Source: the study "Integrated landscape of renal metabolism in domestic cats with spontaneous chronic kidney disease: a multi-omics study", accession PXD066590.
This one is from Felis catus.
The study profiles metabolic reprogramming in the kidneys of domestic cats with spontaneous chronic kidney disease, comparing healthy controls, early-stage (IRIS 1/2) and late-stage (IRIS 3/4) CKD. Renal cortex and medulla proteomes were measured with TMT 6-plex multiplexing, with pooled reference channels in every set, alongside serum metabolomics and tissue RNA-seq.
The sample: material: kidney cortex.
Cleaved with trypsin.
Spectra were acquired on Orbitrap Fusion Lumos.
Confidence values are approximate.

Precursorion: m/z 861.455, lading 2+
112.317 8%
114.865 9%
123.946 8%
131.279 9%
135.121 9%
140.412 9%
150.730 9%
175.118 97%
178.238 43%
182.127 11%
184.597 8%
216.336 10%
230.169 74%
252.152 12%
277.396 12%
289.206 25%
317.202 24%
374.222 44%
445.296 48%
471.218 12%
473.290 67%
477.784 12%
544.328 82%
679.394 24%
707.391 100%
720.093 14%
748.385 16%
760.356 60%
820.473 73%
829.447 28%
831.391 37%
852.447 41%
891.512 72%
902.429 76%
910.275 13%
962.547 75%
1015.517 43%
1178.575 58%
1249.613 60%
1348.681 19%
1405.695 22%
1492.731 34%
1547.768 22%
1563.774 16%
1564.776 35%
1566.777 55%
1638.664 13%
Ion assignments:
| m/z | ion |
|---|---|
| 175.118 | y1+ |
| 760.356 | y8+ |
| 831.391 | y9+ |
| 902.429 | y10+ |
| 1015.517 | y11+ |
| 1178.575 | y12+ |
| 1249.613 | y13+ |
| 1348.681 | y14+ |
| 1405.695 | y15+ |
| 317.202 | b1+ |
| 374.222 | b2+ |
| 473.290 | b3+ |
| 544.328 | b4+ |
| 707.391 | b5+ |
| 820.473 | b6+ |
| 891.512 | b7+ |
| 962.547 | b8+ |
| 289.206 | a1+ |
| 445.296 | a3+ |
| 679.394 | a5+ |
| 852.447 | precursor-H2O++ |
| 471.218 | PSGSAA internal |
| 230.169 | tag ion |
Proposed sequence: [TMT6plex]-SGVAYIAAPSGSAADR (confidence 0.99)
Monoisotopic mass: 1720.8947 Da | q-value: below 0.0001 | Protein's organism: Felis catus | Order taken from the database: P9-D15